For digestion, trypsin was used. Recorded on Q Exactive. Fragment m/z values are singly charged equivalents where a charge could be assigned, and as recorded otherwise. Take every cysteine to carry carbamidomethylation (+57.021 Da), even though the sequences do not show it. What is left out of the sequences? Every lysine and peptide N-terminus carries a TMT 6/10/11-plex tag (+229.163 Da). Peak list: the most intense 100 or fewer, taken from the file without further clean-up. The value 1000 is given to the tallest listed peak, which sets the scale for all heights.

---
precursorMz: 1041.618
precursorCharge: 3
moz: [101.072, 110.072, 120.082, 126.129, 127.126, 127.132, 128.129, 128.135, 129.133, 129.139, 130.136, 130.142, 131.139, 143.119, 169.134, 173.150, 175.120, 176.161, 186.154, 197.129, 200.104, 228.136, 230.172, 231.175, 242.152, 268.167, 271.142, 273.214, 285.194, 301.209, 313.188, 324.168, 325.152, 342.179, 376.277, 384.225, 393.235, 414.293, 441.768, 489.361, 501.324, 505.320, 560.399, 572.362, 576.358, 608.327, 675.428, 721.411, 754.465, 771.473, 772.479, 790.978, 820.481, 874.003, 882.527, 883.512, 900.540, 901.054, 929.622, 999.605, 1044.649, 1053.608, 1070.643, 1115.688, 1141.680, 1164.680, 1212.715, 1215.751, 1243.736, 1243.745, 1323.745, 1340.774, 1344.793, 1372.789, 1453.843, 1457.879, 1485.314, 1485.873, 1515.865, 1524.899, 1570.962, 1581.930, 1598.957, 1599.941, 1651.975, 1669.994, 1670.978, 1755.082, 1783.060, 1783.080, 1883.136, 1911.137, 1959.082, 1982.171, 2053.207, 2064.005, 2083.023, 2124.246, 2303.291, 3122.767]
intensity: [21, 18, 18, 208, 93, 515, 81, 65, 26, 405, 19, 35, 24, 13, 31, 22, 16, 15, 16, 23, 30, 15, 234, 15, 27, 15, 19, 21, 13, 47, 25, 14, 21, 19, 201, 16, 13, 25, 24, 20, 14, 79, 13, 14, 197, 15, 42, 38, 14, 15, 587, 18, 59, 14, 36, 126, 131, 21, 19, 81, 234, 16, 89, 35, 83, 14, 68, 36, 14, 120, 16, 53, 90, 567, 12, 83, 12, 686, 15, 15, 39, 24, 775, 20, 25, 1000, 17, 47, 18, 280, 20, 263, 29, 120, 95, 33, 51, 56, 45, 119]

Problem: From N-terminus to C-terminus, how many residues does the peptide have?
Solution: Its length is 24 residues.

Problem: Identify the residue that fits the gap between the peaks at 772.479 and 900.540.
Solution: With a residue mass of 128.059, glutamine (Q) matches the gap of 128.061.

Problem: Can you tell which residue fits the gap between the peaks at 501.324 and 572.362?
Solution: The observed gap, 71.038, agrees with the residue mass of alanine (A), 71.037.

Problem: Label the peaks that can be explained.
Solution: b12 (1669.994) | b11 (1598.957) | b10 (1485.873) | y5 (772.479) | b9 (1372.789) | reporter (127.132) | reporter (129.139) | b13 (1783.080) | b14 (1911.137) | cleaved tag (230.172) | b6 (1044.649) | reporter (126.129) | y1 (376.277) | y3 (576.358) | y6 (900.540) | y6-NH3 (883.512) | b15 (1982.171) | b8 (1243.745) | b16 (2053.207) | reporter (127.126) | a9 (1344.793) | y8 (1070.643) | y9 (1141.680) | a10 (1457.879) | y7 (999.605) | reporter (128.129) | y2 (505.320) | y10 (1212.715) | reporter (128.135) | b17 (2124.246) | y11 (1340.774) | a13 (1755.082) | b1 (301.209) | y4 (675.428) | a11 (1570.962) | a8 (1215.751) | y6-H2O (882.527) | reporter (130.142) | b7 (1115.688) | PV-CO internal (169.134) | AQ internal (200.104) | IQ internal (242.152) | reporter (129.133) | b12-H2O (1651.975) | AIQ internal (313.188) | b2 (414.293) | b11-NH3 (1581.930) | reporter (131.139) | y6-H2O 2+ (441.768) | PV internal (197.129) | a1 (273.214) | imm. Q (101.072) | a14 (1883.136) | reporter (130.136) | QAAA internal (342.179) | b5 (929.622) | QAA internal (271.142) | b11-H2O 2+ (790.978) | AIQA internal (384.225) | y8-NH3 (1053.608) | y11-NH3 (1323.745) | VQ internal (228.136) | cleaved tag isotope (231.175) | PVA internal (268.167) | y13 (1524.899) | y5-H2O (754.465) | b3 (501.324) | b4 (572.362)

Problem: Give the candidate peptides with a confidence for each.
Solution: ALSAKDAQELLAIQAAAVQPVAEK
Assignment confidence: 99%
Close rivals: nothing close